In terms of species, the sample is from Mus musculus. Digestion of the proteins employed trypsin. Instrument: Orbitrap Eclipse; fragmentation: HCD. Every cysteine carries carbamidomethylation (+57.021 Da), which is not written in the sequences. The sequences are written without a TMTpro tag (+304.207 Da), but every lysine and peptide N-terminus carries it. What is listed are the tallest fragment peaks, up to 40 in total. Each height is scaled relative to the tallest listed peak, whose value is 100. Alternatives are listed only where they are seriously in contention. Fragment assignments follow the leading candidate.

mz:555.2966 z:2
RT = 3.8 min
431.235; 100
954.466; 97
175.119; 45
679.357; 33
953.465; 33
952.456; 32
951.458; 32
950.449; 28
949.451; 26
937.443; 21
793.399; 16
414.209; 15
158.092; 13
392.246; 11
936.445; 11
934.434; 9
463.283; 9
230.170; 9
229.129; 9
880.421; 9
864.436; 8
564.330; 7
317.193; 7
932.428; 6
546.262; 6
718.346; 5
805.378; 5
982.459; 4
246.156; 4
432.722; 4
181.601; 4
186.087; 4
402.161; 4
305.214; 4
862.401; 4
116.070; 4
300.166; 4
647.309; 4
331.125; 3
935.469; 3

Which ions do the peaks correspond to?
y(1) = 175.119, y(2) = 246.156, y(3) = 317.193, y(4) = 431.235, y(5) = 546.262, y(6) = 647.309, y(7) = 718.346, b(1) = 392.246, b(2) = 463.283, b(3) = 564.330, b(4) = 679.357, b(5) = 793.399, b(6) = 864.436, b(7) = 935.469, y(1)-17 = 158.092, y(2)-17 = 229.129, y(3)-17 = 300.166, y(4)-17 = 414.209, int. NA = 186.087, int. TDN = 331.125, int. ATDN = 402.161, whole tag = 305.214

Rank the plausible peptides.
SATDNAAR
Confidence: firm, 99%

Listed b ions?
b1, b2, b3, b4, b5, b6 and b7.

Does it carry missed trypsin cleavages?
Count: 0.

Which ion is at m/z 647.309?
Peak at m/z 647.309, assigned y(6): the last 6 residues (TDNAAR), charge 1+.